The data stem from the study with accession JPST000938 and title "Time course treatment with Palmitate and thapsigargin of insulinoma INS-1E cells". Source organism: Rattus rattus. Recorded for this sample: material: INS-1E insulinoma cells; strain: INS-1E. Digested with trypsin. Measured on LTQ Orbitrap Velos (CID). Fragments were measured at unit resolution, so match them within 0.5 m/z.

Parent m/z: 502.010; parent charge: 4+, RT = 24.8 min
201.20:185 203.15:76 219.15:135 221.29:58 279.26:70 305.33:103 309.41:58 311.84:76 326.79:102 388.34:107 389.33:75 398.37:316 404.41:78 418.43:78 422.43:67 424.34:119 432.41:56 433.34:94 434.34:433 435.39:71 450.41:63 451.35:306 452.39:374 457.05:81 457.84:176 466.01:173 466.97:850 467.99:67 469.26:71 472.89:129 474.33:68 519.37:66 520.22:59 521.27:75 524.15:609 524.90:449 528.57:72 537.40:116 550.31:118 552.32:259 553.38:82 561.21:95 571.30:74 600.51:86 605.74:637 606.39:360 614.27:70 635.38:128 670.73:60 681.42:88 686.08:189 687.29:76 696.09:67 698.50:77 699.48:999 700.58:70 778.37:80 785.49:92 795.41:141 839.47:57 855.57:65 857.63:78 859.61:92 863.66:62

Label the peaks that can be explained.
{"y1": 451.35, "y2": 550.31, "y4++": 418.43, "y5++": 466.97, "y6++": 524.15, "y7++": 605.74, "y8++": 686.08, "b1": 434.34, "b2": 521.27, "b3": 635.38, "b4": 795.41, "b6++": 537.40, "y1-H2O": 433.34, "b4++ or y7-H2O+++": 398.37, "y5-H2O++ or y8+++": 457.84, "b1 isotope": 435.39}

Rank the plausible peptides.
1. [iTRAQ8plex]-ESNC[Carbamidomethyl]YDPERVK[iTRAQ8plex] - 99%

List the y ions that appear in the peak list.
y1, y2, y4, y5, y6, y7 and y8.

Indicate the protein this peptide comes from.
Clathrin heavy chain 1 (Cltc, P11442, Rattus norvegicus), residues 750 to 760.

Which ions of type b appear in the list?
b1, b2, b3, b4 and b6.

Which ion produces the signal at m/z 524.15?
At m/z 524.15: y6++, corresponding to the last 6 residues (DPERVK), charge 2+.